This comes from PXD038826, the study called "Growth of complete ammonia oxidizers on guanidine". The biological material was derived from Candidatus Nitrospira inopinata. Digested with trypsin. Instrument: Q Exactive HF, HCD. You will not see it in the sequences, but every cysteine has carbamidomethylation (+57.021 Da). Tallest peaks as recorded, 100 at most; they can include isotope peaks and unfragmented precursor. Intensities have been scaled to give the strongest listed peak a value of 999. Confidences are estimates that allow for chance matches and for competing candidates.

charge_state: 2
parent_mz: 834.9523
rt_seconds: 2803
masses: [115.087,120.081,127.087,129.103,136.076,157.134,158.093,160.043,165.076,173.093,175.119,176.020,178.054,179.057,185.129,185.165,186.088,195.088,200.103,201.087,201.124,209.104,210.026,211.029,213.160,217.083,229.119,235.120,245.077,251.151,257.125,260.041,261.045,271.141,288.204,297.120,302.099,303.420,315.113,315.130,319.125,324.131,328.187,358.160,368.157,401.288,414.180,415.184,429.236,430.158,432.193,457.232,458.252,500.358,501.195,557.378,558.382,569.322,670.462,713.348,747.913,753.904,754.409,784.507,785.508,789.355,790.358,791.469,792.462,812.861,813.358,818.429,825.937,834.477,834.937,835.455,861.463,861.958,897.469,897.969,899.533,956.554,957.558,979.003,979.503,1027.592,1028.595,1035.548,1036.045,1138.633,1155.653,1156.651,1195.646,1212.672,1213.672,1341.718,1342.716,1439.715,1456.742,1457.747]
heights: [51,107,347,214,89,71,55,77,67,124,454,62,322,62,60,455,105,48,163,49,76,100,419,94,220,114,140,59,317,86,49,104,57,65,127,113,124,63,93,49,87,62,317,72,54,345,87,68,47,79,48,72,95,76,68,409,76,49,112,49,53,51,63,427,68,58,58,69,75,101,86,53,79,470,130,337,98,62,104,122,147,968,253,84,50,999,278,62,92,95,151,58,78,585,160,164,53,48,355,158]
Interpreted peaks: y10 (1027.592); y9 (956.554); y12 (1212.672); a2 (185.165); y1 (175.119); y7 (784.507); y5 (557.378); y14 (1456.742); y3 (401.288); internal-DE (245.077); b3 (328.187); y10 iso1 (1028.595); y9 iso1 (957.558); b2 (213.160); y13 (1341.718); internal-QA (200.103); y12 iso1 (1213.672); y14 iso1 (1457.747); y11 (1155.653); y8 (899.533); internal-LD (229.119); y2 (288.204); internal-DEG (302.099); internal-DE-CO (217.083); internal-EGQ-H2O (297.120); y6 (670.462); internal-GQ (186.088); y11-NH3 (1138.633); internal-DEGQ (430.158); y12-NH3 (1195.646); y4 (500.358); internal-LD-CO (201.124); y5 iso1 (558.382); internal-LDE (358.160); b4 (457.232); y7 iso1 (785.508); internal-LDEG (415.184); y11 iso1 (1156.651); y1-NH3 (158.093); y13 iso1 (1342.716); internal-GQA (257.125); internal-EGQ (315.130); y11-H2O++ (569.322); b7 (713.348); y14-NH3 (1439.715); a4 (429.236)
Rank 1: VLDEGQAGDNIGVLLR
Certainty: near certain
Other contenders: none
Modifications: none | Chemical formula: C71H121N21O25 | Mass error: +3.5 ppm | Cleavages seen: 14 of 15 | Observed mass: 1667.890 Da | Order not shown by the fragments: V1-L2